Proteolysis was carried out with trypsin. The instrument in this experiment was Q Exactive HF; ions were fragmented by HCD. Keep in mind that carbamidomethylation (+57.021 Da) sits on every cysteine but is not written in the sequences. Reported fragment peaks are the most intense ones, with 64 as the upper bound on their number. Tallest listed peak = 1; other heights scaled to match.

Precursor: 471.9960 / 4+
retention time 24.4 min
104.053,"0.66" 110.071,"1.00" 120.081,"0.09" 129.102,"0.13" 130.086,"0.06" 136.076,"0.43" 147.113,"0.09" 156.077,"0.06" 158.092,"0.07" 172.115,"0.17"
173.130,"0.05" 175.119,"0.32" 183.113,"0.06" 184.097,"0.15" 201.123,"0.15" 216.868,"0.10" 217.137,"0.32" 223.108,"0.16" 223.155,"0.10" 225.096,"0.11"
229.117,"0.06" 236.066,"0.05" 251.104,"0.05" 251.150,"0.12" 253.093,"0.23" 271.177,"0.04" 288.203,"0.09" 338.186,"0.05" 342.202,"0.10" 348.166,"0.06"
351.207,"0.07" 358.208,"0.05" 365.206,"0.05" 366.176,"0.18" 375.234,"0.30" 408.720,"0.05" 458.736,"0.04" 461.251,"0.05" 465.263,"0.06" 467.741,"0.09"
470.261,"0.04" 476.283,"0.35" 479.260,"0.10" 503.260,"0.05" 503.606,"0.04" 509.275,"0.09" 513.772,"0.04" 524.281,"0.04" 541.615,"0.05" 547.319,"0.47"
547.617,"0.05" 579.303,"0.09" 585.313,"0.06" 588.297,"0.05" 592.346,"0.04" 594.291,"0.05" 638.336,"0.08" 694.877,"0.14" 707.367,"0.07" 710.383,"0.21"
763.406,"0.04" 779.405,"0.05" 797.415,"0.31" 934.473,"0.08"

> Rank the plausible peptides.
  MLDHLK[+100.0160]LHSYATSIR, high

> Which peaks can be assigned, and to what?
mz,ion
175.119,y1
288.203,y2
375.234,y3
476.283,y4
547.319,y5
710.383,y6
797.415,y7
934.473,y8
467.741,y8^2+
524.281,y9^2+
638.336,y10^2+
694.877,y11^2+
763.406,y12^2+
509.275,y12^3+
547.617,y13^3+
585.313,y14^3+
588.297,b9^2+
158.092,y1-NH3
271.177,y2-NH3
358.208,y3-NH3
779.405,y7-H2O
458.736,y8-H2O^2+
217.137,a2
173.130,int SI-CO
183.113,int SI-H2O
201.123,int SI
223.108,int SY-CO
223.155,int HL-CO
225.096,int HS
229.117,int LD
251.104,int SY
251.150,int HL
253.093,int DH
342.202,int LK[+100.0160]
366.176,int LDH
479.260,int HLK[+100.0160]
592.346,int HLK[+100.0160]L
594.291,int DHLK[+100.0160]
104.053,immonium M
110.071,immonium H
136.076,immonium Y